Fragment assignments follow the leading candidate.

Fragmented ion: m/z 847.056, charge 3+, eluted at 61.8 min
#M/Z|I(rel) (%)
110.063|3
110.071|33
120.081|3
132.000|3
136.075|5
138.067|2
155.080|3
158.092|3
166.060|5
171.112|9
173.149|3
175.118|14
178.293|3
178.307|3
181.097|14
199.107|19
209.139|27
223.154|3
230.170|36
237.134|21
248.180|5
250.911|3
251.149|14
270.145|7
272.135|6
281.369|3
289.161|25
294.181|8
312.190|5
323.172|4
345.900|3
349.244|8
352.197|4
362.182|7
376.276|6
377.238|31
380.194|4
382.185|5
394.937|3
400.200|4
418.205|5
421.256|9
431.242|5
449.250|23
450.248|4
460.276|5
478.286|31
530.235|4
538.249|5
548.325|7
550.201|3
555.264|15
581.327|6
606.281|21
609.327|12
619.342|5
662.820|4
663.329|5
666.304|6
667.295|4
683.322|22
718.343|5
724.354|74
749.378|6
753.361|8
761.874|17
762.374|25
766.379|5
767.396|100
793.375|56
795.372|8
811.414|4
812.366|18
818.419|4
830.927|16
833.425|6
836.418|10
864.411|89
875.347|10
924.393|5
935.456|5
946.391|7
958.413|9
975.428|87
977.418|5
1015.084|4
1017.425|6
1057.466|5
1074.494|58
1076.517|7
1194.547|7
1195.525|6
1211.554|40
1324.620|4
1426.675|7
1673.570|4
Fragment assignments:
| m/z | ion |
|---|---|
| 110.071 | H immonium |
| 120.081 | F immonium |
| 136.075 | Y immonium |
| 158.092 | y1-NH3 |
| 171.112 | int(PT-CO) |
| 175.118 | y1 |
| 181.097 | int(PT-H2O) |
| 199.107 | int(PT) |
| 209.139 | int(HV-CO) |
| 223.154 | int(IH-CO) |
| 230.170 | whole tag |
| 237.134 | int(HV) |
| 251.149 | int(IH) |
| 270.145 | int(APT) |
| 272.135 | y2-NH3 |
| 289.161 | y2 |
| 294.181 | int(PTI-H2O) |
| 312.190 | int(PTI) |
| 349.244 | a1 |
| 352.197 | int(TIH) |
| 377.238 | b1 |
| 400.200 | int(HVY) |
| 418.205 | y3 |
| 449.250 | int(PTIH) |
| 460.276 | b2-H2O |
| 478.286 | b2 |
| 555.264 | y4 |
| 581.327 | a3 |
| 606.281 | y9^2 |
| 609.327 | b3 |
| 662.820 | y10^2 |
| 683.322 | y5 |
| 724.354 | b4 |
| 753.361 | y12-NH3^2 |
| 761.874 | y12^2 |
| 762.374 | y12^2 13C |
| 812.366 | y6 |
| 875.347 | b5 |
| 946.391 | b6 |
| 975.428 | y7 |
| 1017.425 | b7 |
| 1057.466 | y8-NH3 |
| 1074.494 | y8 |
| 1211.554 | y9 |
Proposed sequence: (tmt)-FTMDC(triox)AAPTIHVYEQHENR (good)
Mods: a TMT 6/10/11-plex tag on the N-terminus and trioxidation on C5
Monoisotopic mass: 2538.1470 Da
Share of listed intensity explained: 62%
Bond coverage: 17 of 18
Observed mass: 2538.146 Da

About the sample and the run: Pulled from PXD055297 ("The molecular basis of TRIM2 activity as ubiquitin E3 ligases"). Organisms in this study: Homo sapiens and Mus musculus. Conditions of this sample: method: TMT isobaric labelling, high pH reversed-phase fractionation, nanoLC-MS/MS DDA; fraction: fraction 10. Peptides were generated by digestion with trypsin. Fragmentation method: HCD.